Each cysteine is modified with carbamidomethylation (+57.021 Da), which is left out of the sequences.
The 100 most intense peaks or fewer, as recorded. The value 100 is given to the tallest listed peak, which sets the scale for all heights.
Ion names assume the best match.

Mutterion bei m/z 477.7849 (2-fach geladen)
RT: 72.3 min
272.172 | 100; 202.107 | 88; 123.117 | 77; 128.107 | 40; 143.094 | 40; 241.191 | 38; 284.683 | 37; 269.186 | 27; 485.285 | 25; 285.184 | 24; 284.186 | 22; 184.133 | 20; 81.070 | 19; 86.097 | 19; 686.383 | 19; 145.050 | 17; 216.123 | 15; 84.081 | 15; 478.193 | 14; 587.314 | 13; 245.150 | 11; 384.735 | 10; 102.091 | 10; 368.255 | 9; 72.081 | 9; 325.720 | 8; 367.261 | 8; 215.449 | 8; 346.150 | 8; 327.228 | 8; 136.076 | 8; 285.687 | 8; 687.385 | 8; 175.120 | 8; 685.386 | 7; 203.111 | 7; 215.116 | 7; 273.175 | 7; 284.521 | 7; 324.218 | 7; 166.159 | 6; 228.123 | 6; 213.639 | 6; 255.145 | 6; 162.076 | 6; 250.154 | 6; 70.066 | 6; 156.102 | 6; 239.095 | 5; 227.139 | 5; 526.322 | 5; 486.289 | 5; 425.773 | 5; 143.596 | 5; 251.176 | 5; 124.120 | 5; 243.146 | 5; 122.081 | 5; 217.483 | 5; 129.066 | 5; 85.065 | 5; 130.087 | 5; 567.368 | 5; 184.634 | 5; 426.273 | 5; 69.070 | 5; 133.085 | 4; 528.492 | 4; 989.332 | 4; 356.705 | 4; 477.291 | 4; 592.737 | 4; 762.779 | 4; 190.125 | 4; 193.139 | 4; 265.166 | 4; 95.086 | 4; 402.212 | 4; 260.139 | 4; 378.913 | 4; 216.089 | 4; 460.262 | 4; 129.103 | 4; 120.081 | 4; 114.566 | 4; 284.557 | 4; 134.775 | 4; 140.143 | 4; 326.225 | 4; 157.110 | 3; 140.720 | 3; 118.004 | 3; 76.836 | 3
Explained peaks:
m/z 175.120: y1 +R
m/z 272.172: y2 +P
m/z 587.314: y5 +VTD
m/z 686.383: y6 +V
m/z 156.102: b1 +(+42.01)-L
m/z 269.186: b2 +L
m/z 368.255: b3 +V
m/z 157.110: y1-H2O
m/z 255.145: y2-NH3
m/z 251.176: b2-H2O
m/z 128.107: a1
m/z 241.191: a2
m/z 70.066: immonium P
m/z 72.081: immonium V
m/z 86.097: immonium L/I
m/z 273.175: y2+i
m/z 687.385: y6+i
Sequence: (+42.01)-LLVVTDPR, probability 0.85
Theoretical neutral mass: 953.5546 Da
Backbone bonds with an ion: 5 of 7
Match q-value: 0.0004
Protein match: Small ribosomal subunit protein uS2 (Rpsa, P14206)
Residues whose order the peaks leave open: V4-D6

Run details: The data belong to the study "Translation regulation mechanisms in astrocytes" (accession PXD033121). Derived from Mus musculus. Cleaved with trypsin. The spectra come from Q Exactive HF, and fragmentation was by HCD.